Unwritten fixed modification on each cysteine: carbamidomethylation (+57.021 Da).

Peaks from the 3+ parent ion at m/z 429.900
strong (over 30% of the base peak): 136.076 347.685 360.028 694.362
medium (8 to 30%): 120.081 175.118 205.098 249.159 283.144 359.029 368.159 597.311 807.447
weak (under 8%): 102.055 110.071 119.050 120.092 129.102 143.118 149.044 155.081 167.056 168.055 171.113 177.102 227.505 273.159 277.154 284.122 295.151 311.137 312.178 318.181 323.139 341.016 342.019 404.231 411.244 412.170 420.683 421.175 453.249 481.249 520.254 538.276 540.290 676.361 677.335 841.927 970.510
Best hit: IGFYLPGEVHR, probability 0.99
Modifications: none | Molecular formula: C61H90N16O15 | Calculated mass: 1286.6772 Da | Matched intensity: 81% | Bonds covered: 9 of 10 | Protein match: Mitochondrial translation factor ATP22 (ATP22, P50273) | Location: 146-156 | Measured neutral mass: 1286.678 Da | Order not fixed by the main ion series: I1-G2
Assignments:
ion	m/z
y6	694.362
immonium Y	136.076
y6++	347.685
immonium F	120.081
y5	597.311
int. GFY	368.159
y7	807.447
int. FY-CO	283.144
y1	175.118
int. GF	205.098
int. YL-CO	249.159
int. GF-CO	177.102
y3	411.244
y6-NH3	677.335
int. FY	311.137
b2	171.113
y8	970.510
a4	453.249
b3	318.181
y4	540.290
y2	312.178
y7++	404.231
a2	143.118
int. PGEVH	520.254
immonium H	110.071
y2-NH3	295.151
int. PG	155.081
int. PGE	284.122
b4	481.249
immonium E	102.055
int. YL	277.154

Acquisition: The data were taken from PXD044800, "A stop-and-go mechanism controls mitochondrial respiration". The sample comes from Saccharomyces cerevisiae. Experimental condition: material: mitochondria. The protease used was trypsin. For these measurements the instrument was Orbitrap Exploris 480.